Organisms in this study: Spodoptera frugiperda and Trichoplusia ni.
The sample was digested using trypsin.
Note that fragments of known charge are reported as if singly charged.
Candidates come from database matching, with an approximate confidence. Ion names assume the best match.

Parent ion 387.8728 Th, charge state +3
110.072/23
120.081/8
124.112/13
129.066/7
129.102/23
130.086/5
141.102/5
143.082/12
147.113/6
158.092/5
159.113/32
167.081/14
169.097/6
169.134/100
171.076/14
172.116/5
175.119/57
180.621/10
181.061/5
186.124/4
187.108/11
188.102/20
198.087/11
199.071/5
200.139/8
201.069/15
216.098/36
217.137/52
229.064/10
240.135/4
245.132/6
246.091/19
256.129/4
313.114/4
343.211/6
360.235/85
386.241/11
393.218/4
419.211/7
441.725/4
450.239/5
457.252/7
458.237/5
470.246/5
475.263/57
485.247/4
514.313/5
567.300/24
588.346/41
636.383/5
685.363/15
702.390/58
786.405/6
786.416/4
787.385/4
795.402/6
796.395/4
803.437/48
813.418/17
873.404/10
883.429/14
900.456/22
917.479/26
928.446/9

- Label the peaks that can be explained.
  [(175.119, "y1 +R"), (360.235, "y3 +GK"), (180.621, "y3(2+)"), (475.263, "y4 +D"), (588.346, "y5 +I"), (702.390, "y6 +N"), (803.437, "y7 +T"), (917.479, "y8 +N"), (245.132, "b2 +IM"), (158.092, "y1-NH3"), (343.211, "y3-NH3"), (457.252, "y4-H2O"), (458.237, "y4-NH3"), (685.363, "y6-NH3"), (786.416, "y7-NH3"), (393.218, "y7-H2O(2+)"), (900.456, "y8-NH3"), (450.239, "y8-H2O(2+)"), (485.247, "b9-H2O(2+)"), (217.137, "a2"), (186.124, "int(GK)"), (188.102, "int(NT-CO)"), (198.087, "int(NT-H2O)"), (216.098, "int(NT)"), (246.091, "int(MN)")]

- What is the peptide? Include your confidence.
  IMNTNIDGKR, probability 99%

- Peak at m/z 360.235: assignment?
  Peak at m/z 360.235, assigned y3: the last 3 residues (GKR), charge 1+.